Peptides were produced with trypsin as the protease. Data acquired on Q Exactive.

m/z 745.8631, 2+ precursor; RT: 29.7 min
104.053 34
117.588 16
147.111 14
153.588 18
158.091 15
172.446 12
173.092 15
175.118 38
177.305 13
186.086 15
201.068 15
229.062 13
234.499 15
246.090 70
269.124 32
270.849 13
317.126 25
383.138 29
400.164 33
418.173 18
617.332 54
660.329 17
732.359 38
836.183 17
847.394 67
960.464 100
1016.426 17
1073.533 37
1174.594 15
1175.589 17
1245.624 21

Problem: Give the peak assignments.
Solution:
| m/z | ion |
|---|---|
| 175.118 | y1 +R |
| 617.332 | y5 |
| 732.359 | y6 +D |
| 847.394 | y7 +D |
| 960.464 | y8 +L |
| 1073.533 | y9 +I |
| 1174.594 | y10 +T |
| 1245.624 | y11 +A |
| 246.090 | b2 +MN |
| 317.126 | b3 +A |
| 418.173 | b4 +T |
| 158.091 | y1-NH3 |
| 229.062 | b2-NH3 |
| 400.164 | b4-H2O |
| 173.092 | int. AT |
| 186.086 | int. NA |
| 104.053 | imm M |
| 1175.589 | y10 isotope |

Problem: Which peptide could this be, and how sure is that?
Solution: MNATILDDQGKER
Posterior probability: 99%

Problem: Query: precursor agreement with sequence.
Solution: The error is -5.3 ppm relative to the theoretical m/z of 745.8670.

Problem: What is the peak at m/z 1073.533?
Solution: The annotation at m/z 1073.533 is y9, which stands for the last 9 residues (ILDDQGKER), charge 1+.

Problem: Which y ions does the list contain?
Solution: y1, y5, y6, y7, y8, y9, y10 and y11.